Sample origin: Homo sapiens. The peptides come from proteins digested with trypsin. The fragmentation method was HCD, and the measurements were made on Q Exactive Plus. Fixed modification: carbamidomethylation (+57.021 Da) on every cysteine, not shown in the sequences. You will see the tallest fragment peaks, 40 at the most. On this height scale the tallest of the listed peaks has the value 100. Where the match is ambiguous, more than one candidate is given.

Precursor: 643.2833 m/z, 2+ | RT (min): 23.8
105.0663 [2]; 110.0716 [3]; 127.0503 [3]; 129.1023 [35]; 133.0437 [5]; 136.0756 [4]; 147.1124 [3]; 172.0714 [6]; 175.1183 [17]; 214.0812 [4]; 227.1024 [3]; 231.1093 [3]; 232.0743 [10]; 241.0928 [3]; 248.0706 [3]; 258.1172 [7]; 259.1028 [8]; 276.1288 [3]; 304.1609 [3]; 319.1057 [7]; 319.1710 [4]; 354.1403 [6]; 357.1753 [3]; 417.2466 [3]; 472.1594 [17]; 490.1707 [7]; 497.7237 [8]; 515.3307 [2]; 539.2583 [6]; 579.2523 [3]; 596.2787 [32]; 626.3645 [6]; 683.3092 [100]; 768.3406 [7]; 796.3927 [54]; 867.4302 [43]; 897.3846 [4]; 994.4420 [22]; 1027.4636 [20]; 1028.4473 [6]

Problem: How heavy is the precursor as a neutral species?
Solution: 1284.552 Da = 2 × (m/z − 1.00728).

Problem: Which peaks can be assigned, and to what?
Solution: y7 at 683.3092 | y8 at 796.3927 | y9 at 867.4302 | y6 at 596.2787 | y10 at 1027.4636 | y1 at 175.1183 | b6-H2O at 472.1594 | int. CA at 232.0743 | b4 at 259.1028 | b6 at 490.1707 | int. SCA at 319.1057 | b3 at 172.0714 | y5 at 539.2583 | imm C(cam) at 133.0437 | imm Y at 136.0756 | y3 at 319.1710 | b4-H2O at 241.0928 | int. SC at 248.0706 | y6-NH3 at 579.2523 | a4 at 231.1093

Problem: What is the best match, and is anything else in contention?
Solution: GGGSCAISGGYGSR
ID confidence: 99%

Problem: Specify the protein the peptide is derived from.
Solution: Keratin, type II cytoskeletal 6A (KRT6A, P02538), residues 73 to 86 (other genes whose proteins hold it: 2).

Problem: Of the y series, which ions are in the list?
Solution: y1, y3, y5, y6, y7, y8, y9 and y10.

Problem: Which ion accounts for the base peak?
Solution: m/z 683.3092 = y7; the last 7 residues (SGGYGSR), charge 1+.

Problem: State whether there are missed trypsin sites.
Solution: No site was missed.